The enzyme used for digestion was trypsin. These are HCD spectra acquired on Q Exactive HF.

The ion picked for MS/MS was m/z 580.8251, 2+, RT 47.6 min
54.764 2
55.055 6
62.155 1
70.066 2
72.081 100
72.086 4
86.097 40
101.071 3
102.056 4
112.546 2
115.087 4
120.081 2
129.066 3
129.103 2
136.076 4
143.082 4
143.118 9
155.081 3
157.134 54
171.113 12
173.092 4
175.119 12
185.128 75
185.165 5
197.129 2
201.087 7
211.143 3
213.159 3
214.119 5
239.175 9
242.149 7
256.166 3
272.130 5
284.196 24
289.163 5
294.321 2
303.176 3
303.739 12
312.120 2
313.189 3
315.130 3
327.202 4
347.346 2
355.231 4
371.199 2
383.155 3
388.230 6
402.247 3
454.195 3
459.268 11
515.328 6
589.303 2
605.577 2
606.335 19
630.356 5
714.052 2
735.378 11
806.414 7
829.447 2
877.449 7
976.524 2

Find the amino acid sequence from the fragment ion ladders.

With a charge of 2+, the precursor at m/z 580.8251 amounts to 1159.636 Da as a neutral molecule.

Start at 19.018 (water plus a proton) and follow the y series from the C-terminus:
y1 175.119: +156.101 = R
y2 289.163: +114.044 = N
y3 388.230: +99.067 = V
y4 459.268: +71.038 = A
y5 606.335: +147.067 = F
y6 735.378: +129.043 = E
y7 806.414: +71.036 = A
y8 877.449: +71.035 = A
y9 976.524: +99.075 = V
From the final y ion to the whole peptide (MH+): 184.12 = a gap consistent with A + L/I

Beginning at a proton (1.007), read the b ions from the N-terminus:
b2 185.128: +184.121 = a gap consistent with A + L/I
b3 284.196: +99.068 = V
b4 355.231: +71.035 = A

These singly charged ions give only part of the sequence: {184.121}VAAEFAVNR.

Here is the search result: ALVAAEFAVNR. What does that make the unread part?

AL accounts for the 184.121 gap (calc. 184.121).
Whole peptide: calculated 1159.635 Da, measured 1159.636.

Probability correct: 0.99
Identified fragments: 175.119: y1+; 289.163: y2+; 388.230: y3+; 459.268: y4+; 606.335: y5+; 735.378: y6+; 806.414: y7+; 877.449: y8+; 976.524: y9+; 185.128: b2+; 284.196: b3+; 355.231: b4+; 371.199: y3-NH3+; 589.303: y5-NH3+; 157.134: a2+; 115.087: int AA-CO; 143.082: int AA; 143.118: int VA-CO; 171.113: int VA; 173.092: int AE-CO; 185.165: int LV-CO; 201.087: int AE; 213.159: int LV; 214.119: int VN; 242.149: int VAA; 72.081: imm. V; 86.097: imm. L/I; 102.056: imm. E; 120.081: imm. F